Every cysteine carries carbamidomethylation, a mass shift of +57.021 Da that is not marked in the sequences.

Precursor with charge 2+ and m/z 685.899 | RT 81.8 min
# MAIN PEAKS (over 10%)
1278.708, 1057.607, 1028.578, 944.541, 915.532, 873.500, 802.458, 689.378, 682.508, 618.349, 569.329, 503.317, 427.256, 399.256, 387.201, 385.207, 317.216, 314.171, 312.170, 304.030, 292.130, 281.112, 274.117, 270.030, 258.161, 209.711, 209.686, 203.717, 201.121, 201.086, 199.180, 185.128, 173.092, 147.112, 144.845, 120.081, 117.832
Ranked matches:
1. AEILAAIADSVAVK: 99%
PTMs: none | Formula: C61H107N15O20 | Explained intensity: 55% | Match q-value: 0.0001 | Protein's organism: Toxoplasma gondii | Order not fixed by the main ion series: A1-E2, S10-V11, A12-V13
Interpreted peaks: 201.09 = b(2), 944.54 = y(10), 314.17 = b(3), 873.50 = y(9), 802.46 = y(8), 689.38 = y(7), 1057.61 = y(11), 173.09 = a(2), 147.11 = y(1), 503.32 = y(5), 569.33 = b(6), 317.22 = y(3), 618.35 = y(6), 399.26 = y(4)-NH3, 185.13 = LA internal, 427.26 = b(4)

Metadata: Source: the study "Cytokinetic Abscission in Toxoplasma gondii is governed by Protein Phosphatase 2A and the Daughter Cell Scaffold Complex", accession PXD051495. Sample from Toxoplasma gondii. Enzyme: trypsin. The data come from Q Exactive HF.